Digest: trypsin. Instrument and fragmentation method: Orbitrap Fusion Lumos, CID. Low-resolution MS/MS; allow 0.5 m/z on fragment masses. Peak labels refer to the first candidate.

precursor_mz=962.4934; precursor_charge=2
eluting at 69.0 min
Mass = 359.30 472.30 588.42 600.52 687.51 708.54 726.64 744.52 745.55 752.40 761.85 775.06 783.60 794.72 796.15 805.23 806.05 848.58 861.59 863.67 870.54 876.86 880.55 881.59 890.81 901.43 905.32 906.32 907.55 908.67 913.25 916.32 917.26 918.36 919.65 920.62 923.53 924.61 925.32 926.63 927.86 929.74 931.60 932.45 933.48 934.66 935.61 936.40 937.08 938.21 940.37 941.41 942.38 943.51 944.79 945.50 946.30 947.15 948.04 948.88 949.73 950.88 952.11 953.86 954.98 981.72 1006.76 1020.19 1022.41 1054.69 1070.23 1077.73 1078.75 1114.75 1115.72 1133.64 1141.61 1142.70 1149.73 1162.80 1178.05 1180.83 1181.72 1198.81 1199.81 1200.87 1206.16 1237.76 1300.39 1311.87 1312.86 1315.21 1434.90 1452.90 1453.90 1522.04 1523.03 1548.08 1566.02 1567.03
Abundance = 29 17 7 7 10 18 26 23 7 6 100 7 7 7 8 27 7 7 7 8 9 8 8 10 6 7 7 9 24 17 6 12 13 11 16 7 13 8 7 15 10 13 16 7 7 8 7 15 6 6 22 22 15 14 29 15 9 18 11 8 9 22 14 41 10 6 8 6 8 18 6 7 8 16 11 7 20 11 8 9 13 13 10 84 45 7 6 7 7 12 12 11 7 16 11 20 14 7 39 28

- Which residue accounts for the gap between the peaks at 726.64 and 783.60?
  It works out to 56.96, which fits glycine (G) (residue mass 57.02).

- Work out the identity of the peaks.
  359.30 -> y3, 600.52 -> y5, 687.51 -> y6, 744.52 -> y7, 907.55 -> y8, 1054.69 -> y9, 1141.61 -> y10, 1198.81 -> y11, 1311.87 -> y12, 1522.04 -> y14, 761.85 -> y14 2+, 805.23 -> y15 2+, 861.59 -> y16 2+, 905.32 -> y17 2+, 726.64 -> b7, 783.60 -> b8, 870.54 -> b9, 1180.83 -> b11, 1237.76 -> b12, 1452.90 -> b14, 1566.02 -> b15, 708.54 -> b7-H2O, 1162.80 -> b11-H2O, 1434.90 -> b14-H2O, 1548.08 -> b15-H2O, 472.30 -> y4 or a5, 953.86 -> prec-H2O 2+, 745.55 -> y7 iso1, 908.67 -> y8 iso1, 1142.70 -> y10 iso1, 1181.72 -> b11 iso1, 1199.81 -> y11 iso1, 1312.86 -> y12 iso1, 1453.90 -> b14 iso1, 1523.03 -> y14 iso1, 1567.03 -> b15 iso1

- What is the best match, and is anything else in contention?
  1. DSLSPLIGSFYGSQLPSR 99%

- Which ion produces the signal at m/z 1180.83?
  At m/z 1180.83: b11, corresponding to the first 11 residues (DSLSPLIGSFY), charge 1+.

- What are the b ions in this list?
  b7, b8, b9, b11, b12, b14 and b15.

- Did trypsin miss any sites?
  None present.

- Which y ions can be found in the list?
  y3, y5, y6, y7, y8, y9, y10, y11, y12, y14, y15, y16 and y17.